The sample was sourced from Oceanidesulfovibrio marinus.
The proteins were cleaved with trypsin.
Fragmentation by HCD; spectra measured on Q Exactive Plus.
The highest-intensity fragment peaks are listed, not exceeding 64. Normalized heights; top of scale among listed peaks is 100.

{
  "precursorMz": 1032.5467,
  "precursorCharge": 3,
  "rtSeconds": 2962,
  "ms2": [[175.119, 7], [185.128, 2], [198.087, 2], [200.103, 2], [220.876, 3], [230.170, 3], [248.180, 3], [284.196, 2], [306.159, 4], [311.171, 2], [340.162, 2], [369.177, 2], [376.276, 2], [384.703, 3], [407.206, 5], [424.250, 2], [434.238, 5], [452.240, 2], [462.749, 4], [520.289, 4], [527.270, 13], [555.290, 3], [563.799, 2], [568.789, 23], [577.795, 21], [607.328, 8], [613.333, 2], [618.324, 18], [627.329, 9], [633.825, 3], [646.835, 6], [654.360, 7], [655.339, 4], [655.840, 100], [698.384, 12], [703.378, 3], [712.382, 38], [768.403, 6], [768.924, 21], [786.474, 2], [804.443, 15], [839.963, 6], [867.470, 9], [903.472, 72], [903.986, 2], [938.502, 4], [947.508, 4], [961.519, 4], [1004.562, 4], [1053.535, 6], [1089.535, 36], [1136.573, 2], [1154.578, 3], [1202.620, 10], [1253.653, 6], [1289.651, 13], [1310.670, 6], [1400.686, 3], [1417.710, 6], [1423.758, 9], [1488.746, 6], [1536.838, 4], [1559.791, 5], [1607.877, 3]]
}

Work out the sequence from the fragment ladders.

The precursor, m/z 1032.5467 with charge state 3+, has neutral mass 3094.618 Da.

y series, read from the C-terminus, starting from water plus a proton (19.018):
y1 175.119: +156.101 = R
y2 306.159: +131.040 = M
y3 407.206: +101.047 = T
y4 520.289: +113.083 = L/I
y(n) 903.472: +383.183 = a gap that this step does not resolve
y(n) 1089.535: +186.063 = possibly W, or A + D, or E + G (order not shown)
y(n) 1202.620: +113.085 = L/I
y(n) 1289.651: +87.031 = S
y(n) 1417.710: +128.059 = Q
y(n) 1488.746: +71.036 = A
y(n) 1559.791: +71.045 = A
Going from the last y ion to the whole peptide (MH+): 1535.83 = a gap that this step does not resolve

b series (read from the N-terminus; start 1.007, a proton):
b2 424.250: +423.243 = possibly G + H, after taking off the terminal +229.16 (order not shown)
b3 555.290: +131.040 = M
b4 654.360: +99.070 = V
b5 768.403: +114.043 = N
b6 867.470: +99.067 = V
b(n) 1053.535: +186.065 = possibly W, or A + D, or E + G (order not shown)
b(n) 1154.578: +101.043 = T
b(n) 1253.653: +99.075 = V
b(n) 1310.670: +57.017 = G
b(n) 1423.758: +113.088 = L/I
b(n) 1536.838: +113.080 = L/I
b(n) 1607.877: +71.039 = A

Partial sequence: [423.243]MVNV[186.065]TVGLLAAQSL[186.063][383.183]LTMR. Each L may be isoleucine.

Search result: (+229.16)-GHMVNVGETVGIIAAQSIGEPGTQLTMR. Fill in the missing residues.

423.243: (+229.16)-GH, 423.243 by calculation
186.065: GE, 186.064 by calculation
186.063: GE, 186.064 by calculation
383.183: PGTQ, 383.180 by calculation
Its calculated mass is 3094.611 Da, and the precursor gives 3094.618.

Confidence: 99%
Peak annotations: 175.119 (y1), 185.128 (int(IA)), 200.103 (int(AQ)), 230.170 (tag ion), 284.196 (int(GII)), 306.159 (y2), 384.703 (b5++), 407.206 (y3), 424.250 (b2), 434.238 (b6++), 452.240 (y8++), 462.749 (b7++), 520.289 (y4), 527.270 (b8++), 555.290 (b3), 568.789 (b9-H2O++), 577.795 (b9++), 618.324 (b10-H2O++), 627.329 (b10++), 646.835 (b11-H2O++), 654.360 (b4), 655.840 (b11++), 703.378 (b12-H2O++), 712.382 (b12++), 768.403 (b5), 768.924 (b13++), 804.443 (b14++), 839.963 (b15++), 867.470 (b6), 903.472 (y8), 903.986 (b16++), 938.502 (b17-H2O++), 947.508 (b17++), 1053.535 (b8), 1089.535 (y10), 1136.573 (b9-H2O), 1154.578 (b9), 1202.620 (y11), 1253.653 (b10), 1289.651 (y12), 1310.670 (b11), 1400.686 (y13-NH3), 1417.710 (y13), 1423.758 (b12), 1488.746 (y14), 1536.838 (b13), 1559.791 (y15), 1607.877 (b14)